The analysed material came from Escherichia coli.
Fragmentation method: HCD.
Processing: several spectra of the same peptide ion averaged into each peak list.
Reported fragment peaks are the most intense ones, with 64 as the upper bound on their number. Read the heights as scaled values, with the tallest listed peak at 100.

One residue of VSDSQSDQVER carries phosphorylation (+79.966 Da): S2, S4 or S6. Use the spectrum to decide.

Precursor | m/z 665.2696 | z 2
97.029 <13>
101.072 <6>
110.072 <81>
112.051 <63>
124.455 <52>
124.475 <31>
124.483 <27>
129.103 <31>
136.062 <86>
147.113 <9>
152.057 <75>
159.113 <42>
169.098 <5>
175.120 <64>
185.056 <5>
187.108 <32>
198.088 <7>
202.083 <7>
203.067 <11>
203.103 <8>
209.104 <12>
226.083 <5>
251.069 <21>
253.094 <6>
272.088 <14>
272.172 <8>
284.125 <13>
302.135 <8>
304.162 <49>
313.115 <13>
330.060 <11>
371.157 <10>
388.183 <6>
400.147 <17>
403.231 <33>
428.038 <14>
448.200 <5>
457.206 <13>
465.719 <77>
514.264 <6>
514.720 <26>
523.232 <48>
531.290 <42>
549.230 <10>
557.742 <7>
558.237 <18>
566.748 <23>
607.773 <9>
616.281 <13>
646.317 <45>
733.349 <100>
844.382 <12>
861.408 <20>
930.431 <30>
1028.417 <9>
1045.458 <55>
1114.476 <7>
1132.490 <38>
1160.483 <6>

The modified site is S4, giving VSDS[Phospho]QSDQVER. b2 at 187.108 and b3 at 302.135: consistent with S4, not with S2. When tested against y6 at 733.349 and y7 at 861.408, the placement at S4 holds and the placement at S6 does not.

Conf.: 0.99
Fragment annotation: 733.35 (y6); 465.72 (y8-H3PO4++); 175.12 (y1); 1045.46 (y9-H3PO4); 304.16 (y2); 523.23 (y9-H3PO4++); 646.32 (y5); 159.11 (a2); 531.29 (y4); 1132.49 (y10-H3PO4); 403.23 (y3); 187.11 (b2); 930.43 (y8-H3PO4); 566.75 (y10-H3PO4++); 861.41 (y7); 616.28 (parent-H3PO4++); 284.13 (b3-H2O); 844.38 (y7-NH3); 203.07 (int. SD); 371.16 (b4-H3PO4); 302.14 (b3); 514.26 (y4-NH3); 101.07 (immonium Q); 169.10 (b2-H2O); 185.06 (int. SD-H2O)